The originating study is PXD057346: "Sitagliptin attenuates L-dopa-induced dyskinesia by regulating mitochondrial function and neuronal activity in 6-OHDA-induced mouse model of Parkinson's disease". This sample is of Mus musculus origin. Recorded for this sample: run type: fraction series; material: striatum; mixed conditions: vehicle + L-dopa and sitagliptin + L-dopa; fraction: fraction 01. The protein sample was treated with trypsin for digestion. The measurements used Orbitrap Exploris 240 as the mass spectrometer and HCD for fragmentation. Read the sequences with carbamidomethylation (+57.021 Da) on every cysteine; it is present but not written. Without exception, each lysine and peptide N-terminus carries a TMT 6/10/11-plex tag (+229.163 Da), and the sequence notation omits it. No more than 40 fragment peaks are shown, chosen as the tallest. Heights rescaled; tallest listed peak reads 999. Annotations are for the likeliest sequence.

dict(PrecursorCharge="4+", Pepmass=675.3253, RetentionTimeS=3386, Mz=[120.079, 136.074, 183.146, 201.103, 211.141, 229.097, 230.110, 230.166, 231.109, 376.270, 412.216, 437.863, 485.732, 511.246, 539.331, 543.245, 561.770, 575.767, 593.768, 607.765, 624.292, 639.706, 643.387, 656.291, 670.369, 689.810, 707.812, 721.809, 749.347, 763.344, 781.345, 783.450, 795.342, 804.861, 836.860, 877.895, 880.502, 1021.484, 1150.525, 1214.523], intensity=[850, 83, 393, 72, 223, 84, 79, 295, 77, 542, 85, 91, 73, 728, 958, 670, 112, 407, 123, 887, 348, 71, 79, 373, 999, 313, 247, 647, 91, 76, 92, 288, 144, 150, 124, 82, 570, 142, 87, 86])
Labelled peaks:
mz,ion
120.079,Imm-F
136.074,Imm-Y
183.146,internal-PL-CO
201.103,internal-PM-CO
211.141,internal-PL
229.097,internal-PM
230.110,internal-TQ
230.166,intact tag
376.270,y1
412.216,b5²⁺
437.863,b9³⁺
485.732,b6²⁺
539.331,y2
543.245,b7²⁺
607.765,b8²⁺
656.291,b9²⁺
670.369,y3
721.809,b10²⁺
783.450,y4
795.342,b11²⁺
836.860,b12-H2O²⁺
880.502,y5
1021.484,b7-CH4SO
1150.525,b8-CH4SO
1214.523,b8
Best match: RGHNEM[+15.9949]DEPMFTQPLMYK
Confidence: 0.99
PTMs: oxidation on M6
Formula: C112[13C]8H186N28[15N]2O34S3
Theoretical neutral mass: 2697.3119 Da
Precursor error: -14.7 ppm
Explained intensity: 75%
Source protein: 2-oxoglutarate dehydrogenase-like, mitochondrial (Ogdhl, E9Q7L0)
Residues: 517-534
Species: Mus musculus
Precursor neutral mass: 2697.272 Da
Order not shown by the fragments: R1-E5, T12-Q13